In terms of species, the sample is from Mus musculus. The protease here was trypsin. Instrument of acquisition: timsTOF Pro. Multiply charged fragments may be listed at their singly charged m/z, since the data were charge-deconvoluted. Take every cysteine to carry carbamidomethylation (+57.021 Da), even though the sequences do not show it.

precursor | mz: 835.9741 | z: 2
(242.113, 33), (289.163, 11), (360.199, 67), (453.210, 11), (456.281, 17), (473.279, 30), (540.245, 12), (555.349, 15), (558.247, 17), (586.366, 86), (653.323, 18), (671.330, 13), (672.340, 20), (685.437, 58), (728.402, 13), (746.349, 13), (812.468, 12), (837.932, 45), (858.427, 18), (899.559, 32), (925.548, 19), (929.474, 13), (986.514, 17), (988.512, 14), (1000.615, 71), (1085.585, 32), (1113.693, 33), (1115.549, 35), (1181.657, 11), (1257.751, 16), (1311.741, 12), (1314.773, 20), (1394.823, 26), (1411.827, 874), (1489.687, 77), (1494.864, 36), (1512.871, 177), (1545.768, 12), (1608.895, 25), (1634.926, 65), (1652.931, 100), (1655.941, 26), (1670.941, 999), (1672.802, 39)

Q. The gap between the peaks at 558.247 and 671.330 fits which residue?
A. The observed gap, 113.083, agrees with the residue mass of leucine or isoleucine (L/I), 113.084.

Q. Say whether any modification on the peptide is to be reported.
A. Yep: hydroxyisobutyrylation on K10.

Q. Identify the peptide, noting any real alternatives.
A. GTTPGGSITK[hydroxyisobutyryl]VLIANR - good

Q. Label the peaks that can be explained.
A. 242.113 b3-H2O, 289.163 y2, 360.199 y3, 453.210 b6-H2O, 473.279 y4, 540.245 b7-H2O, 558.247 b7, 586.366 y5, 653.323 b8-H2O, 671.330 b8, 685.437 y6, 899.559 y7, 986.514 b10, 1000.615 y8, 1085.585 b11, 1113.693 y9, 1181.657 b12-NH3, 1257.751 y11, 1311.741 b13, 1314.773 y12, 1411.827 y13, 1494.864 y14-H2O, 1512.871 y14, 1670.941 precursor